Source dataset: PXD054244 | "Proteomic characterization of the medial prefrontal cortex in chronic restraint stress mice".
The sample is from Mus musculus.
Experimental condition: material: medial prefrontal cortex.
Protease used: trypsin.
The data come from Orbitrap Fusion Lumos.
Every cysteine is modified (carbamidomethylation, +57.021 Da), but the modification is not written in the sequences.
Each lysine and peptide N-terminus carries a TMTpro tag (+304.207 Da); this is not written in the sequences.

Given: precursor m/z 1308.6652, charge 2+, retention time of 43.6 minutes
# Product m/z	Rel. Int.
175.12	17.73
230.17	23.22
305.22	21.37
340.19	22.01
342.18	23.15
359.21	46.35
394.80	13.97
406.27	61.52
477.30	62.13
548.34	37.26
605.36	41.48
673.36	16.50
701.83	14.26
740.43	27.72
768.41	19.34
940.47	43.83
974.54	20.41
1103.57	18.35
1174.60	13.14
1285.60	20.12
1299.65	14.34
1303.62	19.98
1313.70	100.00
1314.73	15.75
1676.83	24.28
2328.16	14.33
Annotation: 175.12 y1 +R, 359.21 y3 +PS, 673.36 y6 +NTV, 974.54 y9 +VTT, 1103.57 y10 +E, 1313.70 y12 +PL, 1676.83 y15 +FSE, 406.27 b1 +T, 477.30 b2 +A, 548.34 b3 +A, 605.36 b4 +G, 768.41 b5 +Y, 940.47 b7 +GD, 1303.62 b10 +FSE, 342.18 y3-NH3, 1285.60 b10-H2O, 740.43 a5, 1299.65 prec-H2O^2, 340.19 internal EPL, 305.22 cleaved tag
Call: TAAGYGDFSEPLEVTTNTVPSR [very high, 99%]
Mods: only the fixed ones | Monoisotopic mass: 2615.3040 Da | Mass error: +4.5 ppm | Explained intensity: 87% | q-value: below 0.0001 | Source protein: Ephrin type-A receptor 4 (Epha4, Q03137) | Protein positions: 517-538 | Organism: Mus musculus | Precursor neutral mass: 2615.316 Da